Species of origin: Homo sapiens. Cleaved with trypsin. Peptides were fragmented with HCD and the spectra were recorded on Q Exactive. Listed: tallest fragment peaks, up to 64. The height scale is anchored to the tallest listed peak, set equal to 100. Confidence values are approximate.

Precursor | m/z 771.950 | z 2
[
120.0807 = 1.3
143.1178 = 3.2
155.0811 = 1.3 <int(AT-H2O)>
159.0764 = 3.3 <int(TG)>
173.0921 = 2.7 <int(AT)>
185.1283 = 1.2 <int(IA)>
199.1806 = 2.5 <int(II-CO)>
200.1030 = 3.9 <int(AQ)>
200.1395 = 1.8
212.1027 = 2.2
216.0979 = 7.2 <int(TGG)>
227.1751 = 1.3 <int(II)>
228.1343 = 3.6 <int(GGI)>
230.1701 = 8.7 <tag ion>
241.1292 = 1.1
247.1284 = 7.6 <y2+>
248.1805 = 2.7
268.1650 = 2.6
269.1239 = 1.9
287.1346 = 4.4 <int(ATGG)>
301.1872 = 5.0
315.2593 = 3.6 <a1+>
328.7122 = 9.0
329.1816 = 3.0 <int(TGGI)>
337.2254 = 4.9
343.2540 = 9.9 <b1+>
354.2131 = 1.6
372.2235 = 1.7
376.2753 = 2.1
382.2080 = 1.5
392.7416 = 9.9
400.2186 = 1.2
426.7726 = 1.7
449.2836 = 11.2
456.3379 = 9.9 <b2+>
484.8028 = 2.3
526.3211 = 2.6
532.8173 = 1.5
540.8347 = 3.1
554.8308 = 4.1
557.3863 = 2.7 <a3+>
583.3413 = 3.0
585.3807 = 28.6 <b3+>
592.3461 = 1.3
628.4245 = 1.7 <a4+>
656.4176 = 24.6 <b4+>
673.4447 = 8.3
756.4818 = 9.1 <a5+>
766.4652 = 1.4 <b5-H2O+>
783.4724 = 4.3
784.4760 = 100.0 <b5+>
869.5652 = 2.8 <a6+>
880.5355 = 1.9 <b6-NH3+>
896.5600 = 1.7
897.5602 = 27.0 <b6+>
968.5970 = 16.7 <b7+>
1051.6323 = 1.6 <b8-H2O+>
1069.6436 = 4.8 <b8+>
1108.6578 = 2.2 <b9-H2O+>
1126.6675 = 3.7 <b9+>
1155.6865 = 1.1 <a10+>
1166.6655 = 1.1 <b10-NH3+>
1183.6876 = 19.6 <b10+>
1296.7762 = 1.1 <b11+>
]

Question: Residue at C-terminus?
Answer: Aspartate, i.e. D.

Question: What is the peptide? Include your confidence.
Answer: [TMT6plex]-LLEAQIATGGIID, confident, 99%

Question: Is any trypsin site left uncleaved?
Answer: No missed sites.

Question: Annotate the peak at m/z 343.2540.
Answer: The ion b1+ gives the peak at m/z 343.2540; it corresponds to the first residue (L), charge 1+.

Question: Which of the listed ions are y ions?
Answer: y2.

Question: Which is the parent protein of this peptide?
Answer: Desmoplakin (DSP, P15924), residues 2367 to 2379 (not unique: other genes encoding it, 2).